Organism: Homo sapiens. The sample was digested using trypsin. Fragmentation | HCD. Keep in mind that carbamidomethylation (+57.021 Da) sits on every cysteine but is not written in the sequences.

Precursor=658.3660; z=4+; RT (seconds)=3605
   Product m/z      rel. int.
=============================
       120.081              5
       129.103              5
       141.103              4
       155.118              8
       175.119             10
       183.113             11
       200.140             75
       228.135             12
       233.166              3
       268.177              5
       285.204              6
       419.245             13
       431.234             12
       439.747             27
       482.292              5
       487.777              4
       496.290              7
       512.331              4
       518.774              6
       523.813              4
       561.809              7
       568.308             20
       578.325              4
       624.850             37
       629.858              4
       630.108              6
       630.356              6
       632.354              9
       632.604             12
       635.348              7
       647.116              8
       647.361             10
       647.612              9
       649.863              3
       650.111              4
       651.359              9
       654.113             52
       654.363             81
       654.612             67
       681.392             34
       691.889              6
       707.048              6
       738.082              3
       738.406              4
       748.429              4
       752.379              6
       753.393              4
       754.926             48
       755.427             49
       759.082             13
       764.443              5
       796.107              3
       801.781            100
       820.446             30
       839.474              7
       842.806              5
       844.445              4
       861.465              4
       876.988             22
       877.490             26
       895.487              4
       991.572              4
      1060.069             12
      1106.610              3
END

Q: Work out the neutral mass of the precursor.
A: Subtract 1.00728 from the m/z and multiply the result by 4: 2629.435 Da.

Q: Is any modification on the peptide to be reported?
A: None.

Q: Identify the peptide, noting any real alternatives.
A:
1. NIKRPPGDIMFLLVQRFGELMR	near certain, 99%

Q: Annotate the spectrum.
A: 120.081 is imm F; 175.119 is y1; 200.140 is a2; 228.135 is b2; 285.204 is KR internal; 419.245 is y3; 431.234 is b8-NH3++; 439.747 is b8++; 487.777 is b9-NH3++; 496.290 is b9++; 512.331 is b4; 518.774 is y8++; 561.809 is b10++; 568.308 is y9++; 624.850 is y10++; 629.858 is y21++++; 630.108 is y21++++ isotope; 630.356 is y21++++ 2nd isotope; 635.348 is b11++; 654.113 is parent-NH3++++; 654.363 is parent-NH3++++ isotope; 654.612 is parent-NH3++++ 2nd isotope; 681.392 is y11++; 691.889 is b12++; 707.048 is y18+++; 738.082 is b19+++; 748.429 is b13++; 752.379 is y6; 754.926 is y12++; 755.427 is y12++ isotope; 759.082 is y19+++; 801.781 is y20+++; 820.446 is y13++; 839.474 is y21+++; 861.465 is b8-NH3; 876.988 is y14++; 877.490 is parent+++; 991.572 is b9; 1060.069 is y18++; 1106.610 is b19++